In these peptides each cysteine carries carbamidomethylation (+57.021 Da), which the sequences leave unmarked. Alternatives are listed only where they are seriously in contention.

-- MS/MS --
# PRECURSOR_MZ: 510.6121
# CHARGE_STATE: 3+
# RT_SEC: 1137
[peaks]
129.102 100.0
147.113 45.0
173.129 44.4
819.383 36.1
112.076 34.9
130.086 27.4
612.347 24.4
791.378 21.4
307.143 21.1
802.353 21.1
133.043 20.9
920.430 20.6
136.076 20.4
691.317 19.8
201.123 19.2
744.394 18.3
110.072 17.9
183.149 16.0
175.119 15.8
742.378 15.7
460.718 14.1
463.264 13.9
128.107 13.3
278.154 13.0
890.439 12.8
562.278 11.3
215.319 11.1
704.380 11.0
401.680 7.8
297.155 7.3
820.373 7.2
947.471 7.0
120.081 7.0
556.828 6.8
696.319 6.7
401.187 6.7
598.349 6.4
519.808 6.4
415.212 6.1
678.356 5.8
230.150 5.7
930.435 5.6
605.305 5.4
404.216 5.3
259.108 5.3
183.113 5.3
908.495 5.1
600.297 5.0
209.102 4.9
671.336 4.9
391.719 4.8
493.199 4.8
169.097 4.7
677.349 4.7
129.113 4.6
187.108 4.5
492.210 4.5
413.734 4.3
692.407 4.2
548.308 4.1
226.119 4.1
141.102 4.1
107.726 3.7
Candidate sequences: {"SRRPSEIVIGQCK": 0.99}
PTMs: only the fixed ones | Theoretical neutral mass: 1528.8144 Da | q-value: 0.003 | Species: Homo sapiens | Measured neutral mass: 1528.814 Da | Cleavage: one end was not made by the enzyme | Stretches of unproven order: S1-I7
Annotation: y1-18 (129.102), imm. R (129.113), y1-17 (130.086), imm. C(cam) (133.043), y1 (147.113), y2 (307.143), b7^2+ (413.734), b8^2+ (463.264), b9^2+ (519.808), b10^2+ (548.308), y5 (605.305), b11^2+ (612.347), y6 (704.380), b8-17 (908.495)

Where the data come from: organism=Homo sapiens. The sample: material: depleted plasma; treatment: adalimumab; clinical group: axial spondyloarthritis, non-responder. The digest was prepared with trypsin. Source instrument: Q Exactive HF.